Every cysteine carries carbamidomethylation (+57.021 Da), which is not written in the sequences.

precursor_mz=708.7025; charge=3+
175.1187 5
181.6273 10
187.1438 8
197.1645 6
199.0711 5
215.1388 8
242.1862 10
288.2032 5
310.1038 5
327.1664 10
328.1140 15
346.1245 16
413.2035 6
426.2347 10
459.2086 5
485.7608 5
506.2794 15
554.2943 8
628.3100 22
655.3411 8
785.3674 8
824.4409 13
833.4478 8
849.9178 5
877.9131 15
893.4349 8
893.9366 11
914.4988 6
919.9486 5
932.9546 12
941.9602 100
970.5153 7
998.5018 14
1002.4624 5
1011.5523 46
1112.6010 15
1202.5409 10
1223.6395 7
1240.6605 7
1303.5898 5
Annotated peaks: 187.1438 (y3^2 +LLK); 914.4988 (y8); 1011.5523 (y9 +P); 506.2794 (y9^2); 1112.6010 (y10 +T); 1240.6605 (y11 +Q); 833.4478 (y16^2); 346.1245 (b3 +ESE); 459.2086 (b4 +I); 785.3674 (b8); 242.1862 (y2-18); 1223.6395 (y11-17); 824.4409 (y16-18^2); 199.0711 (b2-18); 328.1140 (b3-18); 327.1664 (int(QTP)); 426.2347 (int(VQTP)); 554.2943 (int(PASAVQ))
Putative peptide: ESEIPASAVQTPSYGFSLLK (90%)
PTMs: none
Chemical formula: C96H150N22O32
Error: +3.3 ppm
Matched intensity: 43%
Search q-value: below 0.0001
Order not shown by the fragments: E1-E3, P5-A8, S13-S17, L18-K20

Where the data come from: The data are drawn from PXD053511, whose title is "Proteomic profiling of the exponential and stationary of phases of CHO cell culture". Organism of origin: Cricetulus griseus. Sample conditions: strain: CHO-K1GS (non-antibody producing); material: cell pellet; medium: CD FortiCHO with 4 mM L-glutamine; treatment: cycloheximide before harvest; dose: 100 µg/ml for 5 min; time: 96 h (exponential phase). Proteins were cut into peptides with trypsin. For these measurements the instrument was Orbitrap Eclipse and fragmentation was done by HCD.